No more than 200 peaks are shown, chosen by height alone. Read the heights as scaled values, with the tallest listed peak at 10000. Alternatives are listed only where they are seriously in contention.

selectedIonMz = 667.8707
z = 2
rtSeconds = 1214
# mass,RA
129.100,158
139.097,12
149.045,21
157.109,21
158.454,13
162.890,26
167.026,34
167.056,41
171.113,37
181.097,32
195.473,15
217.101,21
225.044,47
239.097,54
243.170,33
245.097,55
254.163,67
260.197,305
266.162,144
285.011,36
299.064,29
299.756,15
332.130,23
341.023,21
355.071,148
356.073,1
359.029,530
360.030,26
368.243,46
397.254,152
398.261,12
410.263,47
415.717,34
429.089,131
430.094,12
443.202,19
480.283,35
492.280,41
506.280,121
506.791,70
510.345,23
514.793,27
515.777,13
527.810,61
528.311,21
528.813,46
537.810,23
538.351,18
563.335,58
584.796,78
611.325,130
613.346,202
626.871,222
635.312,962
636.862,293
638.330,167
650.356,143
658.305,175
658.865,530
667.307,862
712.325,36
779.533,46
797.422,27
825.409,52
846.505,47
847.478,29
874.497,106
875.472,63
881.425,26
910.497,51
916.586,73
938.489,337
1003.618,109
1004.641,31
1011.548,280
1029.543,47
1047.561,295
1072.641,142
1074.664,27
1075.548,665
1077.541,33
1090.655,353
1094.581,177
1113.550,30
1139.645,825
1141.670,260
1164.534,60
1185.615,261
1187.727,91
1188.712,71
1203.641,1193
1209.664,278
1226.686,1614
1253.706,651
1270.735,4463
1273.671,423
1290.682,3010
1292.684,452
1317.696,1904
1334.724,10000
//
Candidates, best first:
1. M(ox)PSSHRILHKL [90%]
Mods: oxidation on M1; Monoisotopic mass: 1333.7289 Da; Mass error: -1.5 ppm; Matched intensity: 15%; Bonds covered: 9 of 10; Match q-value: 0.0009; Protein's organism: Homo sapiens; Order not fixed by the main ion series: M1-P2
Assignments: 260.197 (y2), 397.254 (y3), 510.345 (y4), 779.533 (y6), 916.586 (y7), 1003.618 (y8), 1090.655 (y9), 245.097 (b2), 332.130 (b3), 712.325 (b6), 825.409 (b7), 938.489 (b8), 1075.548 (b9), 1203.641 (b10), 243.170 (y2-NH3), 1072.641 (y9-H2O), 181.097 (b2-CH4SO), 1011.548 (b9-CH4SO), 1139.645 (b10-CH4SO), 217.101 (a2), 910.497 (a8), 658.865 (precursor-H2O++), 398.261 (y3 isotope)

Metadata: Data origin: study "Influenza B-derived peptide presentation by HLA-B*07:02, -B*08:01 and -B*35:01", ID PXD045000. Source species: Homo sapiens. Experimental condition: strain: C1R.B*07:02; material: B-lymphoblastoid cells; genotype: transfected with HLA-B*07:02; treatment: uninfected; extract: HLA class I peptides immunopurified with W6/32 antibody; fraction: pool 4. Digestion protocol: none (no protease). Instrument: Q Exactive.